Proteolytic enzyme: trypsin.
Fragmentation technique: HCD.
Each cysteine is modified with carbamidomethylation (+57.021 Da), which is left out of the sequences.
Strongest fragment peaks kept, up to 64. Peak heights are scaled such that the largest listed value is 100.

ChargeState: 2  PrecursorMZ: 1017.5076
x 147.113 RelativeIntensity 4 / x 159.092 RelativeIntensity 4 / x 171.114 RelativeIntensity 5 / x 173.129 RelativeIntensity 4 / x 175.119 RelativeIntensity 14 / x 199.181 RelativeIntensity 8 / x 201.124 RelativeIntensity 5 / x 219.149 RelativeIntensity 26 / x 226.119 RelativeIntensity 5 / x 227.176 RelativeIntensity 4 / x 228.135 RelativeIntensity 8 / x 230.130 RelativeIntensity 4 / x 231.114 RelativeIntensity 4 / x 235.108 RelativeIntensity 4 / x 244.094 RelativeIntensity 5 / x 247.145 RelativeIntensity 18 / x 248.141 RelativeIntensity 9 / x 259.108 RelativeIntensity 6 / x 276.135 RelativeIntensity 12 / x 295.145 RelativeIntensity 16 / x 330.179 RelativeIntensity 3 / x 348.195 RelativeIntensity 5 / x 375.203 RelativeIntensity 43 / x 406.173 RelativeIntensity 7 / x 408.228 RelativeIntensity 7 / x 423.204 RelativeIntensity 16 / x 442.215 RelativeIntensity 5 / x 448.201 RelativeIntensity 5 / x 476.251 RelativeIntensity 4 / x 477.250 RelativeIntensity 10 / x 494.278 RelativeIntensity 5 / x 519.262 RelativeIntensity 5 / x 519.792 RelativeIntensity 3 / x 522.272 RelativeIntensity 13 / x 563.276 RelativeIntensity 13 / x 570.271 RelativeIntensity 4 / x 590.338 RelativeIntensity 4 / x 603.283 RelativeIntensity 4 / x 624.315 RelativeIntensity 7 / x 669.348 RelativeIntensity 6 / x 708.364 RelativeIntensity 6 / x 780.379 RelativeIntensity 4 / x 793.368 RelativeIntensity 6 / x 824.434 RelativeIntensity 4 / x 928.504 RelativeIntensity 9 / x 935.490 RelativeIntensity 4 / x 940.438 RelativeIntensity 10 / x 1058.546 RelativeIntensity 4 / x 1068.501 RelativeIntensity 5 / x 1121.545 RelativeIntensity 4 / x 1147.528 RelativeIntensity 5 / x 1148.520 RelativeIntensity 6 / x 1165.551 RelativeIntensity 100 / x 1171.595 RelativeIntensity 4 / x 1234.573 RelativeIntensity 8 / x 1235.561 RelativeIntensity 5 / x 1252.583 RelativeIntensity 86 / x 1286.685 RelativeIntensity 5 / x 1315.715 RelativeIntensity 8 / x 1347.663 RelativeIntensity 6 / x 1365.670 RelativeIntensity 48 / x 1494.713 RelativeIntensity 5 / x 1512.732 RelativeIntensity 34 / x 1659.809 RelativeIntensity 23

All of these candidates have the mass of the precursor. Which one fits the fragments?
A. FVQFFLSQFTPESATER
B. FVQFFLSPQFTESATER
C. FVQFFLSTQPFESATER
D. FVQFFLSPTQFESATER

(B)
Matched b and y ions per candidate: 12 for A, 15 for B, 12 for C and 13 for D.

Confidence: 99%
Ions assigned: y1 = 175.12, y4 = 476.25, y5 = 563.28, y7 = 793.37, y8 = 940.44, y9 = 1068.50, y10 = 1165.55, y11 = 1252.58, y12 = 1365.67, y13 = 1512.73, y14 = 1659.81, b2 = 247.15, b3 = 375.20, b4 = 522.27, b5 = 669.35, y10-18 = 1147.53, y10-17 = 1148.52, y11-18 = 1234.57, y11-17 = 1235.56, y12-18 = 1347.66, y13-18 = 1494.71, a2 = 219.15, a4 = 494.28, LS-28 internal = 173.13, LS internal = 201.12, PQ internal = 226.12, VQ internal = 228.14, QF-28 internal = 248.14, QF internal = 276.14, FF internal = 295.15, FLS internal = 348.20, FFL internal = 408.23, QFF internal = 423.20, PQFTE internal = 603.28